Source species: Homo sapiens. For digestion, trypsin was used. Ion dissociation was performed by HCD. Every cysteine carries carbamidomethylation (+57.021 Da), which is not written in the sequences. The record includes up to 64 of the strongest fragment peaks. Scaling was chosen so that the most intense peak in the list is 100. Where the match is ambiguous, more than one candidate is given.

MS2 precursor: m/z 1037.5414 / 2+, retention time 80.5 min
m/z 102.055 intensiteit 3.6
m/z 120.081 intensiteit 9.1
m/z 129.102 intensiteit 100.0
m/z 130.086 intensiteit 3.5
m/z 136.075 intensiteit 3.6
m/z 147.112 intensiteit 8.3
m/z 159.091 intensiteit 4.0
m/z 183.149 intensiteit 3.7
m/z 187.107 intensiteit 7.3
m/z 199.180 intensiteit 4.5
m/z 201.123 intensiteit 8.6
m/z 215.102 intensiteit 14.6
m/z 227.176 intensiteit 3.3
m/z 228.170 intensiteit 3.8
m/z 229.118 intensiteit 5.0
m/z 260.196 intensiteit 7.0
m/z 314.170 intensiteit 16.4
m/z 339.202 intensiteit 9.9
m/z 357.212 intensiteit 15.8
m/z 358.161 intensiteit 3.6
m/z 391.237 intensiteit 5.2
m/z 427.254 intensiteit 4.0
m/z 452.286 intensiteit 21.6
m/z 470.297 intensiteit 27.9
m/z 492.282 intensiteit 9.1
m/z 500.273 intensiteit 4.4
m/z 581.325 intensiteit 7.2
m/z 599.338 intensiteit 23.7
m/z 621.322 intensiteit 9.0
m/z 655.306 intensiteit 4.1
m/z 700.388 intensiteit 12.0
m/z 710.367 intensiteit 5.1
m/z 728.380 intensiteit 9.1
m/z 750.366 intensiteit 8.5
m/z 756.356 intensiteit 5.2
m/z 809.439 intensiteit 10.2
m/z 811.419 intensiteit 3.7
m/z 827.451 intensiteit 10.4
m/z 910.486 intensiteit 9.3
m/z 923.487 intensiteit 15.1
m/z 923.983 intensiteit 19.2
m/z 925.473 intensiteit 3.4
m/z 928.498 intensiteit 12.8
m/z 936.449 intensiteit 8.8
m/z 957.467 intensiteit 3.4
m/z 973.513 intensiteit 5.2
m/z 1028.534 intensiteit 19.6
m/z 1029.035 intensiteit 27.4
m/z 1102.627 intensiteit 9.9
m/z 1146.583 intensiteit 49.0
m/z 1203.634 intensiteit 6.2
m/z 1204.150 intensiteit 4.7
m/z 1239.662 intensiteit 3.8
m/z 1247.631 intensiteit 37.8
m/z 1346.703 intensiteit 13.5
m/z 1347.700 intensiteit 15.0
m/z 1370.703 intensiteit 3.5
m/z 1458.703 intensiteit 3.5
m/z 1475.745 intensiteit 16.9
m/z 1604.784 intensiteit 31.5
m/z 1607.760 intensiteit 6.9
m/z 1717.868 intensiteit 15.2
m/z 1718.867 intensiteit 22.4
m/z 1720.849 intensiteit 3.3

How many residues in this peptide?
17 residues.

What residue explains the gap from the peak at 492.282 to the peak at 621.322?
The spacing of 129.040 matches glutamate (E), whose residue mass is 129.043.

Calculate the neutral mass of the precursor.
The expression (m/z − 1.00728) × 2 evaluates to 2073.068 Da.

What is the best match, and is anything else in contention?
EVKIEEVTPLWEETMLK
Confidence: 0.99

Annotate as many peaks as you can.
y1-H2O (129.102) | y9 (1146.583) | y10 (1247.631) | y13 (1604.784) | b4 (470.297) | precursor-NH3++ (1029.035) | b5 (599.338) | y14 iso1 (1718.867) | b4-H2O (452.286) | precursor-H2O++ (1028.534) | y15++ iso1 (923.983) | y12 (1475.745) | b3 (357.212) | y14 (1717.868) | y15++ (923.487) | y11 iso1 (1347.700) | y11 (1346.703) | b8 (928.498) | a6 (700.388) | b7 (827.451) | b7-H2O (809.439) | b3-H2O (339.202) | b8-H2O (910.486) | y4 (492.282) | b6 (728.380) | y5 (621.322) | y7 (936.449) | a2 (201.123) | y6 (750.366) | y1 (147.112) | b5-H2O (581.325) | y2 (260.196) | y3 (391.237) | int PLWEET (756.356) | b6-H2O (710.367) | b2 (229.118) | int KIEE (500.273) | int PLWEE (655.306) | Imm-W (159.091) | int VK (228.170) | int EEV (358.161) | a1 (102.055) | y1-NH3 (130.086) | y12-NH3 (1458.703)